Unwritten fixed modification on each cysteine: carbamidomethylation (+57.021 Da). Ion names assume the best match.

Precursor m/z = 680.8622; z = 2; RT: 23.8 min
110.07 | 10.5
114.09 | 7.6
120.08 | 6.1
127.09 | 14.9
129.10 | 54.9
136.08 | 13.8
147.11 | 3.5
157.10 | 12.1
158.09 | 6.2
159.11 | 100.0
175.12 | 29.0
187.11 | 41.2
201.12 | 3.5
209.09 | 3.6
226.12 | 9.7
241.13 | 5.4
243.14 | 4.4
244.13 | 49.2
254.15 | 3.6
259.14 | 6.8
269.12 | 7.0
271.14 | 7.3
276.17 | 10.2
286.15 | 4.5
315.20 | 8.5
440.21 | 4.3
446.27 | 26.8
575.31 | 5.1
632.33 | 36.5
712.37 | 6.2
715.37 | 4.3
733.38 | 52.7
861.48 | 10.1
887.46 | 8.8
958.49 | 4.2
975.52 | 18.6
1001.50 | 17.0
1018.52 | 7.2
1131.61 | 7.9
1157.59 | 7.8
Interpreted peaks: 175.12 (y1 +R), 276.17 (y2 +T), 446.27 (y4 +GI), 575.31 (y5 +E), 632.33 (y6 +G), 733.38 (y7 +T), 1018.52 (y9 +NK[Carbamyl]), 187.11 (b2 +SV), 244.13 (b3 +G), 158.09 (y1-NH3), 259.14 (y2-NH3), 715.37 (y7-H2O), 887.46 (y8-NH3), 1001.50 (y9-NH3), 1157.59 (y11-NH3), 226.12 (b3-H2O), 440.21 (b5-NH3), 159.11 (a2), 129.10 (internal-VG-CO), 157.10 (internal-VG), 271.14 (internal-GVN), 286.15 (internal-NK[Carbamyl])
Call: SVGVNK[Carbamyl]TGEGITR, 0.85
Mods: carbamylation on K6
Precursor error: -0.6 ppm
Matched intensity: 78%
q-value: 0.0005
Taxon: Vicugna pacos

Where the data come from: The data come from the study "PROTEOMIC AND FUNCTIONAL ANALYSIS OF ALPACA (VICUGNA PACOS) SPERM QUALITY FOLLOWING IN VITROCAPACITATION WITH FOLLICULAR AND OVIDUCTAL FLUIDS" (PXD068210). The origin of the sample is Vicugna pacos. The study asks how follicular fluid and oviductal fluid from the peri-ovulatory female tract shape alpaca sperm capacitation. Pooled sperm were incubated in Fert-TALP alone or with 20% follicular or oviductal fluid, and sperm function and proteomes were compared. The fluids themselves were also profiled. The runs here are duplicate injections of pooled follicular fluid. Sample conditions: material: follicular fluid; time: preovulatory (7-9 mm follicles). The digestion used trypsin. Acquisition: HCD on Q Exactive.